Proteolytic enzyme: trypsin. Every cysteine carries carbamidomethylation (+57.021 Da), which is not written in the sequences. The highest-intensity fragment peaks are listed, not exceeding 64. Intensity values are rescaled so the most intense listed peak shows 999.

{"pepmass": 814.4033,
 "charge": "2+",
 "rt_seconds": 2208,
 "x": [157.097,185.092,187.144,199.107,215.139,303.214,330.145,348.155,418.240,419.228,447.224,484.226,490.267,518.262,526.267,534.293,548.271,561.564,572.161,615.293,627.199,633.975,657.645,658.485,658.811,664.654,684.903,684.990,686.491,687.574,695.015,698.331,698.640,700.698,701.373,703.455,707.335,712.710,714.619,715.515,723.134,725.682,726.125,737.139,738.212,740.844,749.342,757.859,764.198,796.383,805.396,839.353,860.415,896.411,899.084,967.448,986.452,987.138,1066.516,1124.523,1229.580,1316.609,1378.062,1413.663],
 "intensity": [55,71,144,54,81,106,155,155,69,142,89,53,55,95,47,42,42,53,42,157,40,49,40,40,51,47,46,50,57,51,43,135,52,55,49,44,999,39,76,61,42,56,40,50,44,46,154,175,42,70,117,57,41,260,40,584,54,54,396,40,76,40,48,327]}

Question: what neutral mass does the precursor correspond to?
A neutral mass of 1626.792 Da follows from (m/z − 1.00728) × 2.

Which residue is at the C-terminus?
Lysine, written K.

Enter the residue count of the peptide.
14 residues.

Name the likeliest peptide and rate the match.
ITPSYVAFTDDDRK
Confidence: very strong

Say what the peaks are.
303.214 [y2 +RK], 418.240 [y3 +D], 749.342 [y6 +TDD], 896.411 [y7 +F], 967.448 [y8 +A], 484.226 [y8²⁺], 1066.516 [y9 +V], 1229.580 [y10 +Y], 615.293 [y10²⁺], 1316.609 [y11 +S], 658.811 [y11²⁺], 1413.663 [y12 +P], 707.335 [y12²⁺], 757.859 [y13²⁺ +T], 215.139 [b2 +IT], 698.331 [y12-H2O²⁺], 187.144 [a2], 805.396 [prec-H2O²⁺], 157.097 [int. PS-CO], 185.092 [int. PS], 199.107 [int. TP], 330.145 [int. PSY-H2O], 348.155 [int. PSY], 419.228 [int. VAFT], 447.224 [int. PSYV], 518.262 [int. PSYVA]

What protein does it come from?
Chaperonin protein BiP (TGME49_311720, A0A125YJG5), residues 72 to 85.

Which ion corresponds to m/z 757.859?
mz=757.859; ion=y13²⁺; description=the last 13 residues (TPSYVAFTDDDRK), charge 2+

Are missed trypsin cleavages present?
1 left uncut: after R13.

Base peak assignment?
The identity of the m/z 707.335 peak is y12²⁺: the last 12 residues (PSYVAFTDDDRK), charge 2+.